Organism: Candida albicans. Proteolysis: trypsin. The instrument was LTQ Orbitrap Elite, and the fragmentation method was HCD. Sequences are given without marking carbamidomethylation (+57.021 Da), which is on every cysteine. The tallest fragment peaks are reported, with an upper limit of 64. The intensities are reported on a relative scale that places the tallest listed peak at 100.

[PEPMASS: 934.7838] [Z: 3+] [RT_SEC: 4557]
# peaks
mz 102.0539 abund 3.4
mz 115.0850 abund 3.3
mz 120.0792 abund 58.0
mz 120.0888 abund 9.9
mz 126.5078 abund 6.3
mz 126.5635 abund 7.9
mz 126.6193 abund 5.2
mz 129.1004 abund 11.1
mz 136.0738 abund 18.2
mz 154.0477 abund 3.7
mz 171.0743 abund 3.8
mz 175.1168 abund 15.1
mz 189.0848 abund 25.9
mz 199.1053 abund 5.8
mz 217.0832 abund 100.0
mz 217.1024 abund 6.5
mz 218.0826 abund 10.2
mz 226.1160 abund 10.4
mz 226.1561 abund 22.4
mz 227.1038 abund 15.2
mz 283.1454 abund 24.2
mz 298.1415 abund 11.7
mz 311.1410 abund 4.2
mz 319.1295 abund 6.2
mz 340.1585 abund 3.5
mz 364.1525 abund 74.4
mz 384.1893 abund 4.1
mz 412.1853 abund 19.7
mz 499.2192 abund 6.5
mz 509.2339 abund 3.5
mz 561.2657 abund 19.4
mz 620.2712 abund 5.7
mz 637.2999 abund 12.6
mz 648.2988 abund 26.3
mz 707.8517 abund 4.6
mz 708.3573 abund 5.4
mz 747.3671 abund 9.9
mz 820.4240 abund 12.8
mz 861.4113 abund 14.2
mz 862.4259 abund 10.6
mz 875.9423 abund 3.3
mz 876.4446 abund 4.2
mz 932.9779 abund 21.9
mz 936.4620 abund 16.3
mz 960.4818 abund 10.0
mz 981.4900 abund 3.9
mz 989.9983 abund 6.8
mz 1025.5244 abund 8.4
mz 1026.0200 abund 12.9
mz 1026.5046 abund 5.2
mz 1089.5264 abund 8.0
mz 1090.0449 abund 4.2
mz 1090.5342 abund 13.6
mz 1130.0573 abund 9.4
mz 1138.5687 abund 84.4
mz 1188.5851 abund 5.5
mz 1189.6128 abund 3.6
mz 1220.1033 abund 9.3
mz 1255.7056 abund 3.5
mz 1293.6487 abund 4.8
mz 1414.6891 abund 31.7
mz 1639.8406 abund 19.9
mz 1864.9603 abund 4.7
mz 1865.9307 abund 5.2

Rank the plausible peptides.
SEFYPEANPQPKPEVEVNVSPSSDR (confidence 99%)

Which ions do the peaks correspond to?
imm. F at 120.08, b2 at 217.08, int(PK) at 226.16, int(PE) at 227.10, int(FY-CO) at 283.15, int(PEA) at 298.14, int(FY) at 311.14, b3 at 364.15, int(PEAN) at 412.19, y5 at 561.27, int(PEANPQ) at 637.30, y6 at 648.30, y13²⁺ at 707.85, y13²⁺ 13C at 708.36, y7 at 747.37, y15²⁺ at 820.42, y8 at 861.41, y16-NH3²⁺ at 875.94, y16-NH3²⁺ 13C at 876.44, y17²⁺ at 932.98, y9 at 960.48, y18-NH3²⁺ at 981.49, y18²⁺ at 990.00, y19²⁺ at 1025.52, y19²⁺ 13C at 1026.02, y10 at 1089.53, y20²⁺ at 1090.04, y21-NH3²⁺ at 1130.06, y21²⁺ at 1138.57, y11 at 1188.59, y22²⁺ at 1220.10, y13 at 1414.69, y15 at 1639.84, y17 at 1864.96